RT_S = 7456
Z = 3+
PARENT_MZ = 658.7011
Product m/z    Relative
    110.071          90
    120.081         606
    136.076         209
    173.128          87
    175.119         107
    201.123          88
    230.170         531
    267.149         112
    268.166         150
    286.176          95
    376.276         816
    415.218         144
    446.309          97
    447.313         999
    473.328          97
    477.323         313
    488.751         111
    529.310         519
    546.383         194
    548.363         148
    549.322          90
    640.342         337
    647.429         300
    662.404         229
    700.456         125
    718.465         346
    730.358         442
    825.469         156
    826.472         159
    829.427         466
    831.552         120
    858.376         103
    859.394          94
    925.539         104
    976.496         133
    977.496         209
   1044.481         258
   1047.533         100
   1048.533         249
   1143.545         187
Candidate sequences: {"VSVMGGEQAANVLATVAK(tmt)": "99%"}
Calculated mass: 1973.0819 Da
Error: -0.2 ppm
Share of listed intensity explained: 43%
Cleavages seen: 9 of 17
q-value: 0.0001
Protein match: methylcrotonoyl-CoA carboxylase (MCCC2, A0ABI8ABF5)
Observed mass: 1973.081 Da
Fragment assignments:
tag ion	230.17
b3-H2O	268.17
b3	286.18
y1	376.28
y2	447.31
y3	546.38
y4	647.43
y5-H2O	700.46
y5	718.47
y6	831.55
b9	859.39
b11	1044.48
b12	1143.55

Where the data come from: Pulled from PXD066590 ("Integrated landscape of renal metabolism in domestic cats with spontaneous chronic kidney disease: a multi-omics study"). Species of origin: Felis catus. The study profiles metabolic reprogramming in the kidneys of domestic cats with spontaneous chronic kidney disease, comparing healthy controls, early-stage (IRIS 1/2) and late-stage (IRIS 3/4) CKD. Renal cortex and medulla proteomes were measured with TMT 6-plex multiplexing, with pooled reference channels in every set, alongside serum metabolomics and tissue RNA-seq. Conditions of this sample: material: kidney medulla. The peptides result from digestion with trypsin. Instrument for these spectra: Orbitrap Fusion Lumos.